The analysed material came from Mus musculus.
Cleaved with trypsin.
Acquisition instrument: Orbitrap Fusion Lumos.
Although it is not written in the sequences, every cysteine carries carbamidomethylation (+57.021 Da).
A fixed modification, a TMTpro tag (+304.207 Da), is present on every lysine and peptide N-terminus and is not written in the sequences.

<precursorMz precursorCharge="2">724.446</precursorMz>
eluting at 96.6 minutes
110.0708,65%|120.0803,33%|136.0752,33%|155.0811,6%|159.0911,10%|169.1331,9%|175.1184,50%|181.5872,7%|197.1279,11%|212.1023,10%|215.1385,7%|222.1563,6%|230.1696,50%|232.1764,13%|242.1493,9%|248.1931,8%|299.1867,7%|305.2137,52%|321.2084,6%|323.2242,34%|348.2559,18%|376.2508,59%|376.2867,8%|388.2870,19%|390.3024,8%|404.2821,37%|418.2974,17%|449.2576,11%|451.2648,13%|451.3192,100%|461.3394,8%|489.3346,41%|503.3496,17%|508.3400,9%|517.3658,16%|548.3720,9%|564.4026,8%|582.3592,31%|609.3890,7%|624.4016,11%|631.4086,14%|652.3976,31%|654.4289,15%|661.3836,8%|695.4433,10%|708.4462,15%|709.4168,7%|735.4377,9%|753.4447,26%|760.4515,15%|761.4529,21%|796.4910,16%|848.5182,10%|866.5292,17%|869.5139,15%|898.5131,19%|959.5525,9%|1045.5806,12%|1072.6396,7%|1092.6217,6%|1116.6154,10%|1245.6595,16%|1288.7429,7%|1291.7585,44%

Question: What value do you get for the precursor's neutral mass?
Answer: Neutral mass: 1446.877 Da; formula: (m/z − 1.00728) × 2.

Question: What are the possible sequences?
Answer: ALYTLMK
Est. probability: 0.99

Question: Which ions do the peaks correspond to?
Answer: 451.3192 y1 | 376.2508 b1 | 305.2137 intact tag | 489.3346 b2 | 136.0752 Y immonium | 652.3976 b3 | 582.3592 y2 | 753.4447 b4 | 348.2559 a1 | 866.5292 b5 | 796.4910 y4 | 624.4016 a3 | 695.4433 y3 | 848.5182 b5-H2O | 959.5525 y5 | 735.4377 b4-H2O | 461.3394 a2 | 1072.6396 y6

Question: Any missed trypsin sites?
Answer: No site was missed.

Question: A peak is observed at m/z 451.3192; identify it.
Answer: At m/z 451.3192: y1, corresponding to the last residue (K), charge 1+.

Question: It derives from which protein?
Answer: Lipid droplet-associated hydrolase (Ldah, Q8BVA5), residues 66 to 72.